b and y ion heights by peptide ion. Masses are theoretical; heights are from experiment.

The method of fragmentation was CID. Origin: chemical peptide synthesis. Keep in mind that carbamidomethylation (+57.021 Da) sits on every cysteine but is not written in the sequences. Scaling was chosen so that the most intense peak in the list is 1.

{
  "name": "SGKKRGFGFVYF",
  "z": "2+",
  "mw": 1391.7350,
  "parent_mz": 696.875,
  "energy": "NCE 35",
  "ms2": [[273.156, 0.006, "b3"], [329.150, 0.088, "y2"], [381.224, 0.012, "b7++"], [401.251, 0.009, "b4"], [409.735, 0.017, "b8++"], [428.218, 0.007, "y3"], [483.269, 0.122, "b9++"], [532.804, 0.881, "b10++"], [557.352, 0.040, "b5"], [560.801, 0.010, "y9++"], [575.286, 0.006, "y4"], [614.335, 1.000, "b11++"], [614.373, 1.000, "b6"], [624.848, 0.043, "y10++"], [632.308, 0.038, "y5"], [653.359, 0.017, "y11++"], [761.442, 0.077, "b7"], [779.376, 0.004, "y6"], [818.463, 0.045, "b8"], [836.398, 0.012, "y7"], [965.532, 0.116, "b9"], [992.499, 0.044, "y8"], [1064.600, 0.233, "b10"], [1120.594, 0.046, "y9"], [1227.663, 0.010, "b11"], [1248.689, 0.001, "y10"], [1305.710, 0.001, "y11"]]
}

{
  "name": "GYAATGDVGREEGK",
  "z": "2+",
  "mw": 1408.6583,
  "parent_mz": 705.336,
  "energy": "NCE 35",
  "ms2": [[204.134, 0.042, "y2"], [221.092, 0.074, "b2"], [292.129, 0.182, "b3"], [333.177, 0.045, "y3"], [363.166, 0.058, "b4"], [387.709, 0.034, "y7++"], [445.222, 0.014, "y8++"], [462.219, 0.043, "y4"], [464.214, 0.087, "b5"], [473.733, 0.029, "y9++"], [474.730, 0.008, "b10++"], [521.235, 0.016, "b6"], [524.257, 0.198, "y10++"], [539.252, 0.007, "b11++"], [559.775, 0.385, "y11++"], [595.294, 0.502, "y12++"], [603.773, 0.011, "b12++"], [618.321, 0.296, "y5"], [632.284, 0.013, "b13++"], [636.262, 0.193, "b7"], [675.342, 0.302, "y6"], [735.331, 0.033, "b8"], [774.410, 1.000, "y7"], [792.352, 0.007, "b9"], [889.437, 0.138, "y8"], [946.459, 0.557, "y9"], [948.453, 0.097, "b10"], [1047.506, 0.442, "y10"], [1077.496, 0.167, "b11"], [1118.544, 0.148, "y11"], [1189.581, 0.069, "y12"], [1206.539, 0.396, "b12"], [1263.560, 0.093, "b13"]]
}

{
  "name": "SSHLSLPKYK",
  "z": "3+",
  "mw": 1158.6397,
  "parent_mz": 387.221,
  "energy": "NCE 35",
  "ms2": [[147.113, 0.109, "y1"], [175.071, 0.159, "b2"], [213.111, 0.015, "b4++"], [268.166, 0.498, "y4++"], [310.176, 0.118, "y2"], [312.130, 0.072, "b3"], [313.169, 0.075, "b6++"], [324.708, 0.041, "y5++"], [361.695, 0.036, "b7++"], [368.224, 0.139, "y6++"], [424.766, 0.369, "y7++"], [425.214, 0.369, "b4"], [425.743, 0.031, "b8++"], [438.271, 0.066, "y3"], [493.295, 1.000, "y8++"], [507.274, 0.064, "b9++"], [512.246, 0.203, "b5"], [535.324, 0.576, "y4"], [625.330, 0.091, "b6"], [648.408, 0.025, "y5"], [722.383, 0.005, "b7"], [735.440, 0.061, "y6"], [848.524, 0.024, "y7"], [850.478, 0.002, "b8"]]
}

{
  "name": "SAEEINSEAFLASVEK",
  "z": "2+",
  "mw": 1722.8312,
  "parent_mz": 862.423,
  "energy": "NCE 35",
  "ms2": [[276.155, 0.043, "y2"], [288.119, 0.041, "b3"], [375.224, 0.087, "y3"], [417.162, 0.165, "b4"], [462.256, 0.566, "y4"], [497.266, 0.006, "y9++"], [530.246, 0.225, "b5"], [533.293, 0.396, "y5"], [644.289, 0.084, "b6"], [646.377, 0.360, "y6"], [654.346, 0.015, "y12++"], [718.867, 0.016, "y13++"], [731.321, 0.092, "b7"], [783.388, 0.162, "y14++"], [793.445, 0.431, "y7"], [864.483, 0.014, "y8"], [931.400, 0.135, "b9"], [993.525, 0.321, "y9"], [1078.469, 0.152, "b10"], [1080.557, 0.481, "y10"], [1191.553, 0.180, "b11"], [1194.600, 1.000, "y11"], [1262.590, 0.365, "b12"], [1307.684, 0.271, "y12"], [1349.622, 0.070, "b13"], [1436.727, 0.127, "y13"], [1448.690, 0.021, "b14"], [1565.769, 0.011, "y14"], [1577.733, 0.049, "b15"]]
}

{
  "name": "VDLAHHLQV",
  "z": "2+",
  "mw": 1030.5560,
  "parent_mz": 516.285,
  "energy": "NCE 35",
  "ms2": [[215.103, 0.024, "b2"], [246.145, 0.034, "y2"], [268.645, 0.001, "b5++"], [317.177, 0.005, "y5++"], [328.187, 0.038, "b3"], [337.174, 0.004, "b6++"], [352.696, 0.006, "y6++"], [359.229, 0.026, "y3"], [393.716, 0.027, "b7++"], [399.224, 0.038, "b4"], [409.238, 0.286, "y7++"], [457.746, 1.000, "b8++"], [466.751, 0.192, "y8++"], [496.288, 0.049, "y4"], [536.283, 0.034, "b5"], [633.347, 0.095, "y5"], [673.342, 0.065, "b6"], [704.384, 0.075, "y6"], [786.426, 0.166, "b7"], [817.468, 0.053, "y7"], [914.484, 0.013, "b8"], [932.495, 0.013, "y8"]]
}

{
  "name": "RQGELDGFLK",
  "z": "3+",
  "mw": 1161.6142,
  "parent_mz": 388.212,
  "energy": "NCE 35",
  "ms2": [[143.087, 0.034, "b2++"], [147.113, 0.125, "y1"], [204.136, 0.045, "y3++"], [232.647, 0.037, "y4++"], [236.119, 0.362, "b4++"], [260.197, 0.364, "y2"], [285.167, 0.181, "b2"], [290.160, 0.365, "y5++"], [292.661, 0.426, "b5++"], [342.188, 0.152, "b3"], [346.703, 0.731, "y6++"], [350.175, 0.604, "b6++"], [378.685, 0.204, "b7++"], [407.265, 0.064, "y3"], [439.735, 0.085, "y8++"], [452.220, 0.107, "b8++"], [464.287, 0.539, "y4"], [471.231, 1.000, "b4"], [503.764, 0.100, "y9++"], [508.762, 0.225, "b9++"], [579.314, 0.905, "y5"], [584.315, 0.172, "b5"], [692.398, 0.249, "y6"], [699.342, 0.007, "b6"], [903.432, 0.013, "b8"]]
}

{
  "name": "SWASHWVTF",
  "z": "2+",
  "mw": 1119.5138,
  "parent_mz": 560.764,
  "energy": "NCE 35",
  "ms2": [[166.086, 0.198, "y1"], [267.134, 0.552, "y2"], [274.119, 0.091, "b2"], [285.127, 0.006, "b5++"], [345.156, 0.014, "b3"], [345.174, 0.014, "y5++"], [366.202, 0.023, "y3"], [378.167, 0.019, "b6++"], [424.208, 0.017, "y7++"], [427.701, 0.038, "b7++"], [432.188, 0.015, "b4"], [478.225, 1.000, "b8++"], [517.248, 0.049, "y8++"], [552.282, 0.523, "y4"], [569.247, 0.030, "b5"], [689.341, 0.017, "y5"], [755.326, 0.042, "b6"], [776.373, 0.034, "y6"], [847.410, 0.152, "y7"], [854.394, 0.792, "b7"], [955.442, 0.664, "b8"], [1033.489, 0.001, "y8"]]
}

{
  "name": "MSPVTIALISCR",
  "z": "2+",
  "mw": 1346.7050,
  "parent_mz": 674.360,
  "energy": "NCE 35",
  "ms2": [[219.080, 0.011, "b2"], [316.133, 0.012, "b3"], [335.150, 0.270, "y2"], [360.197, 0.002, "y6++"], [415.201, 0.055, "b4"], [422.182, 0.448, "y3"], [467.263, 0.004, "y8++"], [516.249, 0.045, "b5"], [535.266, 0.372, "y4"], [565.324, 1.000, "y10++"], [608.840, 0.050, "y11++"], [629.333, 0.169, "b6"], [648.350, 0.251, "y5"], [700.370, 0.087, "b7"], [719.387, 0.434, "y6"], [813.454, 0.176, "b8"], [832.471, 0.170, "y7"], [926.538, 0.225, "b9"], [933.519, 0.205, "y8"], [1013.570, 0.199, "b10"], [1032.587, 0.021, "y9"], [1129.640, 0.106, "y10"], [1173.601, 0.024, "b11"], [1216.672, 0.014, "y11"]]
}

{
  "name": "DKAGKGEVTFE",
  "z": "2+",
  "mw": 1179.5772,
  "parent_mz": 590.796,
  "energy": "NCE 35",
  "ms2": [[244.129, 0.146, "b2"], [279.156, 0.016, "b6++"], [295.129, 0.516, "y2"], [315.166, 0.107, "b3"], [372.188, 0.062, "b4"], [393.211, 0.033, "b8++"], [396.177, 0.161, "y3"], [405.206, 0.001, "y7++"], [443.735, 0.073, "b9++"], [469.235, 0.010, "y9++"], [495.245, 0.149, "y4"], [500.283, 0.291, "b5"], [517.269, 0.847, "b10++"], [533.282, 0.643, "y10++"], [557.304, 0.029, "b6"], [624.288, 0.008, "y5"], [681.309, 0.079, "y6"], [686.347, 0.196, "b7"], [785.415, 0.697, "b8"], [809.404, 0.059, "y7"], [866.425, 0.457, "y8"], [886.463, 0.739, "b9"], [937.463, 1.000, "y9"], [1033.531, 0.195, "b10"]]
}

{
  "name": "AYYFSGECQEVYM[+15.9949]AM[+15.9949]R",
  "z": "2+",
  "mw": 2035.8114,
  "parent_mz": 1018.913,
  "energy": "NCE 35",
  "ms2": [[322.154, 0.044, "y2"], [393.191, 0.103, "y3"], [398.171, 0.092, "b3"], [540.227, 0.249, "y4"], [545.239, 0.042, "b4"], [610.249, 0.009, "y9++"], [632.271, 0.061, "b5"], [689.293, 0.024, "b6"], [703.281, 1.000, "y11++"], [703.290, 1.000, "y5"], [746.797, 0.075, "y12++"], [802.359, 0.431, "y6"], [818.336, 0.140, "b7"], [820.331, 0.446, "y13++"], [901.863, 0.560, "y14++"], [931.401, 0.306, "y7"], [978.366, 0.182, "b8"], [983.394, 0.041, "y15++"], [1059.460, 0.201, "y8"], [1106.425, 0.122, "b9"], [1219.490, 0.513, "y9"], [1235.467, 0.276, "b10"], [1334.536, 0.680, "b11"], [1348.533, 0.144, "y10"], [1405.554, 0.475, "y11"], [1492.587, 0.463, "y12"], [1497.599, 0.282, "b12"], [1639.655, 0.063, "y13"], [1644.635, 0.153, "b13"], [1715.672, 0.073, "b14"], [1802.718, 0.008, "y14"], [1862.707, 0.092, "b15"]]
}

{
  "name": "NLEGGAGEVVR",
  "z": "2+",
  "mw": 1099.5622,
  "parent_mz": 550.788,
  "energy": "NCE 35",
  "ms2": [[175.119, 0.046, "y1"], [228.134, 0.387, "b2"], [274.187, 0.051, "y2"], [280.164, 0.003, "y5++"], [344.193, 0.001, "y7++"], [357.177, 0.253, "b3"], [373.256, 0.083, "y3"], [414.198, 0.084, "b4"], [437.225, 0.061, "y9++"], [471.220, 0.021, "b5"], [493.767, 0.084, "y10++"], [502.298, 0.042, "y4"], [542.257, 0.427, "b6"], [559.320, 0.298, "y5"], [599.278, 0.010, "b7"], [630.357, 0.097, "y6"], [687.378, 0.169, "y7"], [728.321, 0.034, "b8"], [744.400, 0.797, "y8"], [827.389, 0.043, "b9"], [873.442, 1.000, "y9"], [926.458, 0.077, "b10"], [986.527, 0.006, "y10"]]
}